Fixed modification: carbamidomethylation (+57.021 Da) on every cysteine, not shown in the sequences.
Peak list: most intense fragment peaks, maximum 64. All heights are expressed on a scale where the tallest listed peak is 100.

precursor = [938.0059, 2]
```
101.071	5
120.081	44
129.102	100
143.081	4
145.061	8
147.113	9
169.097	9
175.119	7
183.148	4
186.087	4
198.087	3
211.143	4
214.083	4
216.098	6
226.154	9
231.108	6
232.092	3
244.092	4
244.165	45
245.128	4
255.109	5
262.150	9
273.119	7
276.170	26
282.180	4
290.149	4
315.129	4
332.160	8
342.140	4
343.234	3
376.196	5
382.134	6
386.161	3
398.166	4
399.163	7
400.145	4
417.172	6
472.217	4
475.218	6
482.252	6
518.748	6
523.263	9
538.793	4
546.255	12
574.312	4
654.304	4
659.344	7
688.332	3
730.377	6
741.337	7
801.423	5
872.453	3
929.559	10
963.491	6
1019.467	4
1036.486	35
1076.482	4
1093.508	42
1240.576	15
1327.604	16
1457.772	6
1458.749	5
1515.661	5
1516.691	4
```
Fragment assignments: 147.113: y1, 244.165: y2, 343.234: y3, 1457.772: y15, 143.081: b2, 290.149: b3, 963.491: b9, 482.252: b9^2, 538.793: b10^2, 574.312: b11^2, 129.102: y1-H2O, 226.154: y2-H2O, 262.150: a3, 244.092: int AGD, 315.129: int AAGD, 332.160: int PAY, 475.218: int PAYE[+14.0157], 546.255: int PAYE[+14.0157]A, 659.344: int PAYE[+14.0157]AI, 120.081: imm F
Matches:
- AAFKPAYE[+14.0157]AIAAAGDAVPK	80%
Observed mass: 1873.997 Da

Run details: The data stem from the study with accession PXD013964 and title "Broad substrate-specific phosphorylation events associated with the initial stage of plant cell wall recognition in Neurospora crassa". Sample organism: Neurospora crassa. Sample details: strain: FGSC 2489; genotype: wild type; medium: Vogel's salts, pre-grown on 2% sucrose; treatment: glucomannodextrins; dose: 2 mM; time: 2 minute. The protease here was trypsin. The mass spectrometer was Q Exactive.